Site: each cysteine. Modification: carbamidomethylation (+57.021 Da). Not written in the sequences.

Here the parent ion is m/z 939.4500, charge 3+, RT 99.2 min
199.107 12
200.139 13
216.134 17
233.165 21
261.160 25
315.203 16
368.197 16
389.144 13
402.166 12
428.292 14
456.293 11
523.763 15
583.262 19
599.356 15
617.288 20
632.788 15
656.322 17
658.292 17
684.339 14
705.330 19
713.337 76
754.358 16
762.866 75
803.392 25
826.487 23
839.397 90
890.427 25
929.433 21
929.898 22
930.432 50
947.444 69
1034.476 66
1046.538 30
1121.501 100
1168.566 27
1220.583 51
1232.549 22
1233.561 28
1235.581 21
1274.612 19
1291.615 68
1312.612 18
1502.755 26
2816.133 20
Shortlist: {"LFATNHPECLQNVAVSSGSGQNDLEK as its M+1 isotope": "strong"}
Intensity explained: 64%; Bond coverage: 11 of 25; Source protein: GMP reductase 1 (GMPR, P36959); Residues: 87-112; Protein's organism: Homo sapiens
Peak annotations: 233.165 a2, 261.160 b2, 656.322 b11^2, 684.339 b6, 713.337 b12^2, 754.358 b13-17^2, 762.866 b13^2, 803.392 y7, 839.397 b15-17^2, 890.427 y8, 929.433 y9-18, 930.432 y9-17, 947.444 y9, 1034.476 y10, 1121.501 y11, 1220.583 y12, 1233.561 y23-18^2, 1291.615 y13

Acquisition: Sample from Homo sapiens. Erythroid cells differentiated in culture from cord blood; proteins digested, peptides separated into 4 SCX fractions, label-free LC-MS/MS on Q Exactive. Experimental condition: material: erythroid cells differentiated from umbilical cord blood; fraction: SCX fraction 4; method: label-free, Q Exactive. Enzyme used for proteolysis: trypsin. Fragmentation by HCD.